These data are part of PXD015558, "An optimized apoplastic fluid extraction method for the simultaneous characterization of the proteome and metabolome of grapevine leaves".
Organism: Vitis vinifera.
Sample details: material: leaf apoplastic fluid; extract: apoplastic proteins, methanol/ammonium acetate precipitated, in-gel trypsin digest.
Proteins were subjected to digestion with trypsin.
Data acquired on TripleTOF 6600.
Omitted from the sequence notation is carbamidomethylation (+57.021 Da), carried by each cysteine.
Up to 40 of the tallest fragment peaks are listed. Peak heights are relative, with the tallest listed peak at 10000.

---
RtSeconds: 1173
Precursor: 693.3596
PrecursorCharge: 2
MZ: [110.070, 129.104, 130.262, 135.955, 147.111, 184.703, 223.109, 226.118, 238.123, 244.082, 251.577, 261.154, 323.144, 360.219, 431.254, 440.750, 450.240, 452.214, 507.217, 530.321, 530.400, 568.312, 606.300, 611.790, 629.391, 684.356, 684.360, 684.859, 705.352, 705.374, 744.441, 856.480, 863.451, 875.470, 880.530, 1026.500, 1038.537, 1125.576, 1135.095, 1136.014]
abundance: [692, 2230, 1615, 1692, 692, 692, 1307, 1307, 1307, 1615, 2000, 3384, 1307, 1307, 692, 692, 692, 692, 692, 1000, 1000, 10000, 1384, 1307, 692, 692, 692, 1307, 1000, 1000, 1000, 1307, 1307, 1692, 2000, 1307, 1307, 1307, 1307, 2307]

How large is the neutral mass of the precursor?
M = (m/z − 1.00728) × 2 = 1384.705 Da.

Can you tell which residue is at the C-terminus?
K (lysine).

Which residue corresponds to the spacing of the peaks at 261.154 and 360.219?
The distance between the peaks is 99.065, which fits the residue mass of valine (V), 99.068.

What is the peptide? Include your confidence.
YSPSAHNVVAVNK
Posterior probability: 0.99

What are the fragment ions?
110.070: H immonium, 129.104: y1-H2O, 147.111: y1, 223.109: a2, 261.154: y2, 323.144: internal AHN, 360.219: y3, 431.254: y4, 440.750: y8++, 450.240: internal HNVV, 530.321: y5, 568.312: y11++, 606.300: internal PSAHNV, 611.790: b12-NH3++, 629.391: y6, 684.356: prec-H2O++, 684.859: prec-NH3++, 863.451: y8-NH3, 1026.500: b10, 1038.537: y10, 1125.576: b11

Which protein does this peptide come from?
Phytocyanin domain-containing protein (VitviT2T_018583, A0ABY9CYG8), residues 61 to 73; the same sequence is also encoded elsewhere (other genes: 1).

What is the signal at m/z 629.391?
m/z 629.391 represents y6, namely the last 6 residues (VVAVNK), charge 1+.

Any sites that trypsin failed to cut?
It has none.

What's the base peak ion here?
The peak at m/z 568.312 is assigned to y11++, which represents the last 11 residues (PSAHNVVAVNK), charge 2+.